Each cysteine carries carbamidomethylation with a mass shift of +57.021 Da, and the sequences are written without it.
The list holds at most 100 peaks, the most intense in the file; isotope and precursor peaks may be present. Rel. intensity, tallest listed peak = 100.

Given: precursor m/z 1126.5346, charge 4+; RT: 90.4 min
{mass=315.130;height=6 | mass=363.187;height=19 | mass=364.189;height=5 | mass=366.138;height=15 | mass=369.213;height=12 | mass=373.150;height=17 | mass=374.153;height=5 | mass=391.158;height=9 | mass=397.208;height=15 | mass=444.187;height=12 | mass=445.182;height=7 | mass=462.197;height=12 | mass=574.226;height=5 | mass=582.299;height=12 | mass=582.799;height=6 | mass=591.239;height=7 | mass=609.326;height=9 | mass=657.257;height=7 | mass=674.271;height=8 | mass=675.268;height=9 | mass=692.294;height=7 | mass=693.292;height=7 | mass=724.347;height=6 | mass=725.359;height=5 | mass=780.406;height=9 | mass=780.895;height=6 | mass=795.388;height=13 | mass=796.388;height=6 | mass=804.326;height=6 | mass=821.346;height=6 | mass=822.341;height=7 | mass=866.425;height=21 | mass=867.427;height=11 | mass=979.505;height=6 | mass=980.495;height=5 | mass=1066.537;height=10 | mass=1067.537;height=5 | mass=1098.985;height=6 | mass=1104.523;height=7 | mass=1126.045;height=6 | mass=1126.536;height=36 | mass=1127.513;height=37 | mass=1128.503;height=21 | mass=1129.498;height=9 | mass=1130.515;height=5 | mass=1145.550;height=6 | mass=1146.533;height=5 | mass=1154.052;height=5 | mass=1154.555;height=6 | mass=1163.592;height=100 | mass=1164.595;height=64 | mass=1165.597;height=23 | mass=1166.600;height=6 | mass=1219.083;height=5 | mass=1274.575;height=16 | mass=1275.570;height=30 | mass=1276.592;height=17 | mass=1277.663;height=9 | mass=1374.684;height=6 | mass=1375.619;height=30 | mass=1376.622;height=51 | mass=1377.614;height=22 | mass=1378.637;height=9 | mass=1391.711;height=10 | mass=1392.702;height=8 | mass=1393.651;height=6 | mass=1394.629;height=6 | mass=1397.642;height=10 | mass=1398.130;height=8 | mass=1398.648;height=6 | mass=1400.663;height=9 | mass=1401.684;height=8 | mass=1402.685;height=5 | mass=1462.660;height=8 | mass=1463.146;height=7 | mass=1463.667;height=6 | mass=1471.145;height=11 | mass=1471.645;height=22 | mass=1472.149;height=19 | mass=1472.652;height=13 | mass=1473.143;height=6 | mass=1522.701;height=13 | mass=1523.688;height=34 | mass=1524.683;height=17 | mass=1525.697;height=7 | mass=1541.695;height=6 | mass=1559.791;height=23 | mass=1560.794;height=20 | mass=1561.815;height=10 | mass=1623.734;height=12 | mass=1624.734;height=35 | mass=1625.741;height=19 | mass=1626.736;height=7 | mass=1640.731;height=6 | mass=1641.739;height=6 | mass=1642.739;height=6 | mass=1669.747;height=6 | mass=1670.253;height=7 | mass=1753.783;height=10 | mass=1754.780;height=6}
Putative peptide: LKECCEKPLLEKSHCIAEVENDEMPADLPSLAADFVESK selected as M+1
Estimated confidence: very low, 15%
Could also be: LKECCEKPLLEKSHCIAEVEN[+0.9840]DEMPADLPSLAADFVESK (very low, 10%); something else (moderate, 75%)
Labelled peaks, taking the likeliest candidate:
363.19: y(3)
364.19: y(3) 13C
369.21: int(PSLA)
397.21: int(PADL)
582.30: y(11)^2
582.80: y(11)^2 13C
609.33: y(5)
674.27: b(5)-NH3
724.35: y(6)
780.41: y(15)^2
795.39: y(7)
796.39: y(7) 13C
866.43: y(8)
867.43: y(8) 13C
979.51: y(9)
1066.54: y(10)
1067.54: y(10) 13C
1104.52: b(18)-H2O^2
1130.52: y(21)-NH3^2
1163.59: y(11)
1164.60: y(11) 13C
1165.60: y(11) 13C2
1166.60: y(11) 13C3
1219.08: b(20)-NH3^2
1374.68: y(13)-NH3
1375.62: y(25)^2
1391.71: y(13)
1397.64: b(23)-H2O^2
1559.79: y(15)
1560.79: y(15) 13C
1753.78: b(30)-NH3^2

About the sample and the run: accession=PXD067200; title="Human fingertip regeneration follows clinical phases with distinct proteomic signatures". Sample origin: Homo sapiens. The sample: material: wound fluid; clinical group: fingertip amputation wound; treatment: silicone finger cap. Digested with trypsin. The instrument in this experiment was Q Exactive HF.